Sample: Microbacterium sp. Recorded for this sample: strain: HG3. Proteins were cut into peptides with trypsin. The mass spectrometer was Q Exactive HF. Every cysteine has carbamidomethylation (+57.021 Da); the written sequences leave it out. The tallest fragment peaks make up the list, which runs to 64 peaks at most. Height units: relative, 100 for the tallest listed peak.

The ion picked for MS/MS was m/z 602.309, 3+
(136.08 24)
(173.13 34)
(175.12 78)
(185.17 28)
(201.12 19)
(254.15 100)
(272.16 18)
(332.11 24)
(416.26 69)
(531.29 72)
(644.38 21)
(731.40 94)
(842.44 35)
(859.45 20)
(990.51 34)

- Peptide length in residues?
  It has 16 residues.

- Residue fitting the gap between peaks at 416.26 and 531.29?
  Gap of 115.03 observed, consistent with residue mass 115.03 for aspartate (D).

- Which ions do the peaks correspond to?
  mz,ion
254.15,b3-18
731.40,y6
175.12,y1
531.29,y4
416.26,y3
842.44,y7-17
990.51,y8
173.13,SL-28 internal
332.11,SDE internal
644.38,y5
859.45,y7
201.12,SL internal
272.16,b3

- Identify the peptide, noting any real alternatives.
  ASLVSDEIMQSIDQLR (prob. 0.98)

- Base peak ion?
  m/z 254.15: b3-18, the first 3 residues (ASL), charge 1+ after loss of water.

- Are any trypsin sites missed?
  None.

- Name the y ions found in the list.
  y1, y3, y4, y5, y6, y7 and y8.

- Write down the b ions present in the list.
  b3.